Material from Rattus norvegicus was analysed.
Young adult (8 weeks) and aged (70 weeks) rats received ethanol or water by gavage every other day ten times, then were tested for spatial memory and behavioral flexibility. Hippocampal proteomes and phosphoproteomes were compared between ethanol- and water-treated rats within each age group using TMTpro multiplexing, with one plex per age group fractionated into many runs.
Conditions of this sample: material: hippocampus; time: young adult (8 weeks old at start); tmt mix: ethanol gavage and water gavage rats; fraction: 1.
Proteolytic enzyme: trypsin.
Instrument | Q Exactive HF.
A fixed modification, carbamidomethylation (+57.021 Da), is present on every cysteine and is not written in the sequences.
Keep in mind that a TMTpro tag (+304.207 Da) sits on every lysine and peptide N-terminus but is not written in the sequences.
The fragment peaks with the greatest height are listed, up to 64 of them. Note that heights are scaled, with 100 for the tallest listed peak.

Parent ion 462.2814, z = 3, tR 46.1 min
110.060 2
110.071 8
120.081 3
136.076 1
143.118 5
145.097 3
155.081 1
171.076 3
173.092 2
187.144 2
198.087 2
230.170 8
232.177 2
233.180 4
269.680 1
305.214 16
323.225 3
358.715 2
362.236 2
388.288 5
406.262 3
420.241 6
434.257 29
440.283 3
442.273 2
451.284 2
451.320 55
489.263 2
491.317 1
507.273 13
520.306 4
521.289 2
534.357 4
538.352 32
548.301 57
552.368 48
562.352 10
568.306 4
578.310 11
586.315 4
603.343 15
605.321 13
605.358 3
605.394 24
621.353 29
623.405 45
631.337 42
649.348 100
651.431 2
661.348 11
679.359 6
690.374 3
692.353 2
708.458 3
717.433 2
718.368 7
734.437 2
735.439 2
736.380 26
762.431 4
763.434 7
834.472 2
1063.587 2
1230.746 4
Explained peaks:
451.320: y1
552.368: y2
623.405: y3
434.257: b1
548.301: b2
649.348: b3
762.431: b4
534.357: y2-H2O
605.394: y3-H2O
631.337: b3-H2O
406.262: a1
520.306: a2
621.353: a3
734.437: a4
145.097: internal AT-CO
155.081: internal AT-H2O
173.092: internal AT
305.214: whole tag
Sequence: ENTLATK
Match confidence: 85%
Other possibilities: ENTIATK (confidence 15%)
The sequence fits with Ile and with Leu.
Calculated monoisotopic mass: 1383.8219 Da; Error: +0.4 ppm; Intensity explained: 65%; Bond coverage: 6 of 6; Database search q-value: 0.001; Neutral mass: 1383.822 Da